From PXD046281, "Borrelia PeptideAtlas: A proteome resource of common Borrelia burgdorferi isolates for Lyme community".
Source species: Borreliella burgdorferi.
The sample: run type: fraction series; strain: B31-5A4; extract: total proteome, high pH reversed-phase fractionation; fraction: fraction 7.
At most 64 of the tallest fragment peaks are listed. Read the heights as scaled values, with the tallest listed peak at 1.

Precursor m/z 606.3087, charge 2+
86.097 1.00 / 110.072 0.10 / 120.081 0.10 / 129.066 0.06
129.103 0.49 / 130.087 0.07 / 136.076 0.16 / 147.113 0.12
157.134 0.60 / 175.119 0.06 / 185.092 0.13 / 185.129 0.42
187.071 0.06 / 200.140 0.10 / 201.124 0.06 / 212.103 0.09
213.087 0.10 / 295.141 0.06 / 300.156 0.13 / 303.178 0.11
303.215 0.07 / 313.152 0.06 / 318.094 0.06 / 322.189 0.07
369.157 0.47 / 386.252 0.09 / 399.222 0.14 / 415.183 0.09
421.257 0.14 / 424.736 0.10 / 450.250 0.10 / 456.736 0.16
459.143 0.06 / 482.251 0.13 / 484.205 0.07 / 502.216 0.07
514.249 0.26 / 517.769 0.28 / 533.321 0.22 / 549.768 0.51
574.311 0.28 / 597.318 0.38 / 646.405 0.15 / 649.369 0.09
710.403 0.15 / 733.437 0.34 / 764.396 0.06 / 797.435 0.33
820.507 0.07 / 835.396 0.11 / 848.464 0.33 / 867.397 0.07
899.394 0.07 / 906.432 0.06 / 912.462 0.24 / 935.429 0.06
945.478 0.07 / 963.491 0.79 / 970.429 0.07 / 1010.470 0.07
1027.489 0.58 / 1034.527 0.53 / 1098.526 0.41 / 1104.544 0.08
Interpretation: IADDSLFM[Oxidation]RK, probability 99%
PTMs: oxidation on M8
Theoretical neutral mass: 1210.6016 Da
Error: +1.0 ppm
Peak assignments: 86.097 Imm-L/I | 120.081 Imm-F | 129.103 y1-H2O | 130.087 y1-NH3 | 147.113 y1 | 157.134 a2 | 185.129 b2 | 187.071 internal AD | 201.124 internal SL | 300.156 b3 | 303.215 y2 | 318.094 internal DDS | 386.252 y3-CH4SO | 399.222 y6^2 | 415.183 b4 | 424.736 y7-CH4SO^2 | 450.250 y3 | 456.736 y7^2 | 482.251 y8-CH4SO^2 | 484.205 b5-H2O | 502.216 b5 | 514.249 y8^2 | 517.769 y9-CH4SO^2 | 533.321 y4-CH4SO | 549.768 y9^2 | 574.311 parent-CH4SO^2 | 597.318 y4 | 646.405 y5-CH4SO | 710.403 y5 | 733.437 y6-CH4SO | 797.435 y6 | 848.464 y7-CH4SO | 912.462 y7 | 963.491 y8-CH4SO | 1010.470 y8-NH3 | 1027.489 y8 | 1034.527 y9-CH4SO | 1098.526 y9